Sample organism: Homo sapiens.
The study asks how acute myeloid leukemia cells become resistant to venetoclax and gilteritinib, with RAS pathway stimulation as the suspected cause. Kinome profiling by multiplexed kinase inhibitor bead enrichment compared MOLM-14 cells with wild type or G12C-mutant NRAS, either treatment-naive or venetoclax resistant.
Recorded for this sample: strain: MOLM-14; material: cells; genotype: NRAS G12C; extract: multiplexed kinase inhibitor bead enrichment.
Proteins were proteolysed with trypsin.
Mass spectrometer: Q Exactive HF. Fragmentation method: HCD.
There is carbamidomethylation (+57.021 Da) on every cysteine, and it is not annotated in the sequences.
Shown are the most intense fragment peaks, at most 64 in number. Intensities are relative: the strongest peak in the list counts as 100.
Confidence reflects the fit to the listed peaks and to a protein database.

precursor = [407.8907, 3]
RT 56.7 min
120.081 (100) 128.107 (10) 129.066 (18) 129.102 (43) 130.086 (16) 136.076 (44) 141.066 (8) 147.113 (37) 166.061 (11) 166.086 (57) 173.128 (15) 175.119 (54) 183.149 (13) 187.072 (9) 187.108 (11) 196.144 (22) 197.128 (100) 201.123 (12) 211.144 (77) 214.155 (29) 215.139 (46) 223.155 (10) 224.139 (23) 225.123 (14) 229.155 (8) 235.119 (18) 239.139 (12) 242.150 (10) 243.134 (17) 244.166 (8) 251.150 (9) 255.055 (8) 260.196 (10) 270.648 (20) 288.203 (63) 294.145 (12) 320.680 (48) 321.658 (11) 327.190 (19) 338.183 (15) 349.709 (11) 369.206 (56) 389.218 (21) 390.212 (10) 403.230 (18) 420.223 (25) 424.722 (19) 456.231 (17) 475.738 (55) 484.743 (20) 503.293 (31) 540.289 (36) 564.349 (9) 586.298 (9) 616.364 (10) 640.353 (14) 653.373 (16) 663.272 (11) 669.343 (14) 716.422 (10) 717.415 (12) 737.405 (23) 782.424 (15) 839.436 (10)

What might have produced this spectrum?
EILEPHLNTR
P(correct): 0.99

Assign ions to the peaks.
ion	m/z
y1	175.119
a2	215.139
b2-18	225.123
b2	243.134
y5^2+	320.680
y6^2+	369.206
y3	390.212
y7-18^2+	424.722
y4	503.293
y5	640.353
y6	737.405

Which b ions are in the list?
b2.

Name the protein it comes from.
Serine/threonine-protein kinase ATR (ATR, Q13535), residues 1452 to 1461.

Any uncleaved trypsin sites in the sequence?
Missed sites: 0.

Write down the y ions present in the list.
y1, y3, y4, y5 and y6.